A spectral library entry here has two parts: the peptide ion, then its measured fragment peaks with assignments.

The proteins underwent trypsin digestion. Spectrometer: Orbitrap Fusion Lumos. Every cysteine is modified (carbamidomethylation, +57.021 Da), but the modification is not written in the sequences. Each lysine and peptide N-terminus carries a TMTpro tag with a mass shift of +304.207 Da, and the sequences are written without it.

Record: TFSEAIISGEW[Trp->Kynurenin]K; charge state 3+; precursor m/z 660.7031
146.060	3	?
174.054	4	?
201.123	3	internal IS
226.808	2	?
226.822	27	?
230.170	4	?
233.180	2	?
240.134	2	?
274.103	4	internal SGE
279.134	3	?
302.113	2	?
305.214	7	intact tag
311.680	4	?
320.686	3	?
376.200	14	?
385.206	4	?
388.287	7	?
404.284	1	?
406.261	7	b_1
418.296	2	?
420.724	13	?
433.273	2	?
450.318	1	?
451.320	41	y_1
477.266	2	?
506.326	3	?
520.306	1	?
532.835	2	?
535.320	1	b_2-H2O
547.310	9	?
553.331	12	b_2
562.354	2	?
622.350	7	b_3-H2O
624.365	8	y_2-NH3
632.396	5	?
640.358	9	b_3
641.394	26	y_2
734.398	2	?
741.411	5	a_4
745.355	2	?
747.414	1	?
751.394	3	b_4-H2O
752.422	2	y_3-H2O
768.404	2	?
769.404	52	b_4
780.458	3	?
809.446	2	y_4-H2O
812.445	5	a_5
822.432	3	b_5-H2O
827.456	22	y_4
833.471	3	?
839.442	6	?
840.441	100	b_5
896.478	4	y_5-H2O
903.508	2	?
913.481	1	?
914.487	25	y_5
925.527	5	a_6
943.520	3	?
952.521	2	?
953.524	42	b_6
1027.577	6	y_6
1066.610	4	b_7
1918.910	1	?
Confidence in the match: fairly high, 90%

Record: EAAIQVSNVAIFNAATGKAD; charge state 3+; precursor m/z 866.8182
186.087	10	?
226.821	100	?
230.169	7	?
301.150	8	internal VSN
304.161	11	?
305.215	15	intact tag
333.155	31	internal FNA
345.211	25	?
372.186	8	internal SNVA
409.239	33	?
411.228	15	?
418.298	17	?
434.257	12	b_1
446.237	14	internal AIFN
451.319	61	?
458.774	46	?
467.768	19	?
470.240	19	?
502.290	14	?
505.289	15	b_2
517.276	30	y_8-H2O++
522.356	52	?
525.297	10	?
550.308	9	?
555.293	34	?
576.329	51	b_3
590.809	20	y_9-H2O++
608.845	66	?
638.380	19	?
644.363	10	?
650.415	27	?
689.417	51	b_4
697.875	14	?
716.460	9	?
752.426	21	?
761.444	16	?
772.382	31	?
776.437	12	?
778.472	30	?
817.474	62	b_5
821.445	19	?
854.448	9	?
891.557	16	?
916.544	34	b_6
939.473	19	?
962.592	14	?
971.504	8	?
1003.572	16	b_7
1035.532	8	?
1049.562	9	?
1052.556	14	?
1109.581	25	?
1117.611	21	b_8
1180.620	28	y_9-H2O
1204.693	9	?
1216.690	12	b_9
1220.140	29	?
1222.144	11	?
1223.159	16	?
1223.651	27	?
1287.720	10	b_10
1293.702	16	y_10-H2O
1396.747	7	?
1577.852	7	y_13-H2O
Confidence in the match: high, 99%

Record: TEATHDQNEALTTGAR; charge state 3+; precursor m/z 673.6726
110.071	21	imm(H)
120.651	7	?
226.822	100	?
226.834	6	?
243.384	8	?
253.094	7	internal HD
361.004	7	?
385.268	7	?
408.730	9	?
409.777	7	?
422.728	9	b_5++
444.248	9	?
480.241	41	b_6++
488.753	10	?
505.271	24	y_5
530.271	10	?
535.303	7	b_2
544.268	11	b_7++
592.283	11	b_8-H2O++
606.341	22	b_3
618.357	23	y_6
656.814	12	y_12++
665.809	13	b_9++
667.999	16	precursor-NH3+++
689.387	37	y_7
701.331	13	b_10++
707.390	42	b_4
745.344	12	?
800.426	10	y_8-H2O
818.435	17	y_8
929.446	10	?
932.479	24	y_9
1043.499	15	y_10-NH3
1060.531	24	y_10
1156.108	9	?
1175.561	39	y_11
1675.709	9	?
Confidence in the match: high, 99%